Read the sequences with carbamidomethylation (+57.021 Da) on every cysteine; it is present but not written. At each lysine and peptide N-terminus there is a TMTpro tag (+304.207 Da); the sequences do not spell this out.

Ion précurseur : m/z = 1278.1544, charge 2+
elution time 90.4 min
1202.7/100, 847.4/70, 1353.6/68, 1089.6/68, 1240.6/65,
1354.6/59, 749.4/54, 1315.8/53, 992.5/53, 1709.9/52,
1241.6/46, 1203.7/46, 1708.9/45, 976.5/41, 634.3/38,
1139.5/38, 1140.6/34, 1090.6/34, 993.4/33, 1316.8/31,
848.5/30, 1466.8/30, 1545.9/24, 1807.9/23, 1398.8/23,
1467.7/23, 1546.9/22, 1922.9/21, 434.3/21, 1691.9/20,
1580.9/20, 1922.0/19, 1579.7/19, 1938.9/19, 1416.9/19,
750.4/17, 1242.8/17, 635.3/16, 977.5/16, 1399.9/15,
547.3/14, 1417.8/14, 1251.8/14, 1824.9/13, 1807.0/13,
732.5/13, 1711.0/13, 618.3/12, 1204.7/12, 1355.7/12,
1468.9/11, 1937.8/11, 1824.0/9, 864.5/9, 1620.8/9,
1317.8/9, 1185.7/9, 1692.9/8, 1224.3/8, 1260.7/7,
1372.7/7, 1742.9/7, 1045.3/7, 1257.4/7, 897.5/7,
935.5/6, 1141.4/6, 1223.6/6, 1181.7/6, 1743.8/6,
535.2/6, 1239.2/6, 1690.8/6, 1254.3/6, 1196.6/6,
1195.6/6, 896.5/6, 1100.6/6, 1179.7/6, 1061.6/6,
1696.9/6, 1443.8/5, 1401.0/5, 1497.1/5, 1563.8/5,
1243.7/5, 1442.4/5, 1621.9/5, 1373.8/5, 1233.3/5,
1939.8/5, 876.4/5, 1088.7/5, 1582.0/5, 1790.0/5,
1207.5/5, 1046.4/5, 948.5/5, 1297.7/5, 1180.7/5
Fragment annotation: 535.2: y4 | 634.3: y5 +V | 749.4: y6 +D | 864.5: y7 +D | 935.5: y8 +A | 992.5: y9 +G | 1139.5: y10 +F | 1240.6: y11 +T | 1353.6: y12 +L | 1466.8: y13 +I | 1708.9: y15 +EL | 1824.0: y16 +D | 434.3: b1 +E | 547.3: b2 +L | 618.3: b3 +A | 732.5: b4 +N | 847.4: b5 +D | 976.5: b6 +E | 1089.6: b7 +L | 1202.7: b8 +I | 1315.8: b9 +L | 1416.9: b10 +T | 1563.8: b11 +F | 1620.8: b12 +G | 1691.9: b13 +A | 1807.0: b14 +D | 1922.0: b15 +D | 1223.6: y11-NH3 | 1690.8: y15-H2O | 1185.7: b8-NH3 | 1297.7: b9-H2O | 1398.8: b10-H2O | 1545.9: b11-H2O | 1790.0: b14-NH3 | 948.5: a6 | 635.3: y5 isotope | 750.4: y6 isotope | 848.5: b5 isotope | 977.5: b6 isotope | 993.4: y9 isotope | 1090.6: b7 isotope | 1203.7: b8 isotope | 1241.6: y11 isotope | 1316.8: b9 isotope | 1354.6: y12 isotope | 1399.9: b10-H2O isotope | 1417.8: b10 isotope | 1467.7: y13 isotope | 1546.9: b11-H2O isotope | 1621.9: b12 isotope | 1692.9: b13 isotope | 1709.9: y15 isotope | 1922.9: b15 isotope
Rank 1: ELANDELILTFGADDVVCTR (confidence 0.99)
PTMs: only the fixed ones; Elemental formula: C104[13C]7H180N26[15N]2O38S; Theoretical neutral mass: 2554.2910 Da; Share of listed intensity explained: 78%; Cleavages seen: 16 of 19; Organism: Homo sapiens

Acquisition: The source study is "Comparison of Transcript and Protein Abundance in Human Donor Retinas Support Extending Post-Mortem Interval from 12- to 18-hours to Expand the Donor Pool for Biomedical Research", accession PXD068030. The sample under study is from Homo sapiens. Recorded for this sample: material: retina (macular punch inferior to fovea); mixed in multiplex: post-mortem interval 12 h and 18 h, 7 donors; fraction: high pH fraction 23% acetonitrile. Cleaved with trypsin. Which instrument and fragmentation? Orbitrap Eclipse and CID. Expect fragment mass errors of up to 0.5 m/z.